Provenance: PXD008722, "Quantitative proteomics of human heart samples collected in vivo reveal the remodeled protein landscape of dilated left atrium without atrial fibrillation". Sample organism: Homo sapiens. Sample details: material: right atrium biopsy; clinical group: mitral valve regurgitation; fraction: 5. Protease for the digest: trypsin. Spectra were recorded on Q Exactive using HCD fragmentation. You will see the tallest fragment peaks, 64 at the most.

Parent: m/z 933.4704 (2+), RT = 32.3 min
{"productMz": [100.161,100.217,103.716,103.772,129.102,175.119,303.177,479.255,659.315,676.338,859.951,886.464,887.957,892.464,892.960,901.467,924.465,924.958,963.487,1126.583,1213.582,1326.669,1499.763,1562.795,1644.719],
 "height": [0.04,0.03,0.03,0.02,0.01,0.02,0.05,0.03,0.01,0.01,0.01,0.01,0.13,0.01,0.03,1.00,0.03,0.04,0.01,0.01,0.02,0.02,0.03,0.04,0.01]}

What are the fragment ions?
175.119 = y1 +R, 303.177 = y2 +Q, 676.338 = y5 +PFE, 963.487 = y8 +SLS, 1213.582 = y10 +SY, 1326.669 = y11 +I, 1562.795 = y13 +HV, 859.951 = y14^2 +R, 659.315 = y5-17, 1499.763 = b13-64, 901.467 = p-64^2, 924.465 = p-18^2, 924.958 = p-17^2

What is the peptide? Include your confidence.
{"M(ox)RHVISYSLSPFEQR": 0.99}

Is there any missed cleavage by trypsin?
1 found, after R2.

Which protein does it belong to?
Cytochrome b-c1 complex subunit 8 (UQCRQ, O14949), residues 11 to 25.

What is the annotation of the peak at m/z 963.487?
m/z 963.487 is assigned as y8, that is, the last 8 residues (SLSPFEQR), charge 1+.

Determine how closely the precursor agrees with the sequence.
Calculated m/z 933.4700 implies an error of +0.5 ppm.